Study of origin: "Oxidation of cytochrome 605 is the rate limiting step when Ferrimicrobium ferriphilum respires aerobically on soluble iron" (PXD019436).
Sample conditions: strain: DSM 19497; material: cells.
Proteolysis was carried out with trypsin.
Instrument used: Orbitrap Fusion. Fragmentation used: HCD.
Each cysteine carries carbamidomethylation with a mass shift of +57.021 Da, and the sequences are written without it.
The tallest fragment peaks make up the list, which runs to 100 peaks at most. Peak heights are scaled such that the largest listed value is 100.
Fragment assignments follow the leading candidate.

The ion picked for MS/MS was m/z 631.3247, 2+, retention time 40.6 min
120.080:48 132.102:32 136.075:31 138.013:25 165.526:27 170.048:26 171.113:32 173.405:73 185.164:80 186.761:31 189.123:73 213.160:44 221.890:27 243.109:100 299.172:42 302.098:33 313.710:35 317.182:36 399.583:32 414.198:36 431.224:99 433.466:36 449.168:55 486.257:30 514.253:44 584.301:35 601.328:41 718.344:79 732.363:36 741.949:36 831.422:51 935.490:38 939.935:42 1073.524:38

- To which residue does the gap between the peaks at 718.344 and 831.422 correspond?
  That is a gap of 113.078, so it matches leucine or isoleucine (L/I) (residue mass 113.084).

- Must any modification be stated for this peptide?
  No modifications to list.

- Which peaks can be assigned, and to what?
  132.102 -> y1; 189.123 -> y2; 317.182 -> y3; 431.224 -> y4; 601.328 -> y6; 213.160 -> b2; 514.253 -> b5; 718.344 -> b7; 831.422 -> b8; 1073.524 -> b10; 171.113 -> y2-H2O; 299.172 -> y3-H2O; 414.198 -> y4-NH3; 584.301 -> y6-NH3; 185.164 -> a2; 486.257 -> a5; 243.109 -> internal-NQ; 302.098 -> internal-DDA; 449.168 -> internal-DDAF; 120.080 -> immonium F

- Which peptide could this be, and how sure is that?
    VLDDAFGINQGL	99%

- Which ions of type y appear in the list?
  y1, y2, y3, y4 and y6.